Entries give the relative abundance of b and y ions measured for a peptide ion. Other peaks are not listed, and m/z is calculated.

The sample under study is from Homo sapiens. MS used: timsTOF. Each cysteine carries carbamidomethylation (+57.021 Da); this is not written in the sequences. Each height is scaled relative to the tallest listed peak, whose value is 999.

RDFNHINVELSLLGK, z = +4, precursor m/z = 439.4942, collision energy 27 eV
• 317.218   971 <y3+>
• 380.234   603 <y7++>
• 449.220   999 <b7++>
• 533.247   207 <b4+>
• 563.275   895 <b9++>
• 630.419   386 <y6+>
• 670.306   679 <b5+>
• 783.390   811 <b6+>
• 897.433   311 <b7+>

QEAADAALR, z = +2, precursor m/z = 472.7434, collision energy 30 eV
• 258.108   156 <b2+>
• 329.146   142 <b3+>
• 359.240   101 <y3+>
• 400.183   82 <b4+>
• 430.277   775 <y4+>
• 515.210   57 <b5+>
• 545.304   254 <y5+>
• 616.341   171 <y6+>
• 657.284   51 <b7+>
• 687.378   999 <y7+>
• 816.421   256 <y8+>

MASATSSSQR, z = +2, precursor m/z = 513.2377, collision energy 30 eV
• 290.117   133 <b3+>
• 477.242   664 <y4+>
• 564.274   576 <y5+>
• 665.321   297 <y6+>
• 723.298   152 <b8+>
• 736.358   291 <y7+>
• 823.390   999 <y8+>
• 851.356   285 <b9+>
• 894.428   619 <y9+>

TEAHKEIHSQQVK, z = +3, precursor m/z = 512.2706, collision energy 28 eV
• 363.698   585 <y6++>
• 374.240   476 <y3+>
• 420.240   468 <y7++>
• 548.809   554 <y9++>
• 581.286   960 <b10++>
• 589.330   414 <y5+>
• 645.315   835 <b11++>
• 652.857   687 <y11++>
• 694.849   671 <b12++>
• 696.331   999 <b6+>
• 717.378   460 <y12++>
• 726.389   328 <y6+>
• 809.415   617 <b7+>
• 1096.611   398 <y9+>

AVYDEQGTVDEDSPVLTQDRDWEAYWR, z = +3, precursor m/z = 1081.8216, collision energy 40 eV
• 449.203   209 <b4+>
• 578.246   581 <b5+>
• 706.304   294 <b6+>
• 712.821   867 <y10++>
• 763.326   341 <b7+>
• 763.345   341 <y11++>
• 819.887   960 <y12++>
• 864.373   194 <b8+>
• 869.421   666 <y13++>
• 917.947   271 <y14++>
• 961.463   852 <y15++>
• 963.442   356 <b9+>
• 1018.977   999 <y16++>
• 1025.448   782 <y7+>
• 1083.498   558 <y17++>
• 1141.011   674 <y18++>
• 1181.549   101 <y8+>
• 1269.580   449 <y21++>

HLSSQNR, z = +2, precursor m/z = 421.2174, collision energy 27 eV
• 251.150   153 <b2+>
• 338.182   33 <b3+>
• 417.220   190 <y3+>
• 425.214   70 <b4+>
• 504.252   128 <y4+>
• 553.273   71 <b5+>
• 591.284   878 <y5+>
• 667.316   66 <b6+>
• 704.369   999 <y6+>

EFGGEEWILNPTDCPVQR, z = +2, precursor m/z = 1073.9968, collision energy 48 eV
• 303.178   907 <y2+>
• 391.161   160 <b4+>
• 499.299   445 <y4+>
• 520.204   428 <b5+>
• 649.246   495 <b6+>
• 659.329   999 <y5+>
• 774.356   974 <y6+>
• 835.326   588 <b7+>
• 948.410   672 <b8+>
• 972.457   848 <y8+>
• 1061.494   84 <b9+>
• 1086.500   235 <y9+>
• 1175.537   512 <b10+>
• 1199.584   235 <y10+>

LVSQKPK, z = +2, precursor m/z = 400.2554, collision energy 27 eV
• 213.160   581 <b2+>
• 244.166   488 <y2+>
• 372.261   410 <y3+>
• 500.319   968 <y4+>
• 587.351   999 <y5+>
• 686.420   875 <y6+>

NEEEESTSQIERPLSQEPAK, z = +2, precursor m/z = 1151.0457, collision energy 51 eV
• 315.203   999 <y3+>
• 444.245   822 <y4+>
• 502.178   500 <b4+>
• 572.304   427 <y5+>
• 631.221   552 <b5+>
• 659.336   739 <y6+>
• 869.473   333 <y8+>
• 1025.574   229 <y9+>
• 1154.616   406 <y10+>
• 1395.759   94 <y12+>
• 1432.619   718 <b12+>

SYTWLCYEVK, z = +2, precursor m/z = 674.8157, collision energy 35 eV
• 251.103   322 <b2+>
• 352.150   470 <b3+>
• 375.224   396 <y3+>
• 538.230   423 <b4+>
• 538.287   391 <y4+>
• 698.318   301 <y5+>
• 811.402   999 <y6+>
• 997.481   248 <y7+>
• 1098.529   164 <y8+>

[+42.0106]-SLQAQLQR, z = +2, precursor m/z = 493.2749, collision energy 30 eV
• 371.193   216 <b3+>
• 416.262   433 <y3+>
• 544.320   897 <y4+>
• 615.357   999 <y5+>
• 743.416   228 <y6+>
• 811.431   224 <b7+>
• 856.500   126 <y7+>

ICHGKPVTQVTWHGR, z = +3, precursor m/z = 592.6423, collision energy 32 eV
• 232.140   115 <y2+>
• 274.122   258 <b2+>
• 328.667   86 <y5++>
• 347.179   212 <b6++>
• 369.199   121 <y3+>
• 396.713   194 <b7++>
• 411.181   250 <b3+>
• 447.237   127 <b8++>
• 468.202   89 <b4+>
• 492.754   70 <y8++>
• 511.266   274 <b9++>
• 542.288   170 <y9++>
• 555.279   248 <y4+>
• 560.800   119 <b10++>
• 590.815   538 <y10++>
• 596.297   135 <b5+>
• 654.862   100 <y11++>
• 656.326   999 <y5+>
• 683.373   94 <y12++>
• 693.350   100 <b6+>
• 751.902   541 <y13++>
• 755.395   388 <y6+>
• 792.419   278 <b7+>
• 831.918   113 <y14++>
• 883.453   369 <y7+>
• 893.466   126 <b8+>
• 984.501   95 <y8+>
• 1021.525   135 <b9+>
• 1083.569   121 <y9+>
• 1120.593   108 <b10+>
• 1180.622   83 <y10+>

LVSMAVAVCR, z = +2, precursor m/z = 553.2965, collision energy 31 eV
• 300.192   367 <b3+>
• 505.255   145 <y4+>
• 604.324   335 <y5+>
• 675.361   297 <y6+>
• 806.401   360 <y7+>
• 893.433   999 <y8+>

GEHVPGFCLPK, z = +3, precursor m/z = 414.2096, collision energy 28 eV
• 244.166   620 <y2+>
• 324.130   689 <b3+>
• 357.250   516 <y3+>
• 423.199   634 <b4+>
• 517.280   274 <y4+>
• 520.251   141 <b5+>
• 577.273   999 <b6+>
• 664.349   379 <y5+>
• 721.370   224 <y6+>
• 724.341   228 <b7+>
• 818.423   123 <y7+>
• 884.372   105 <b8+>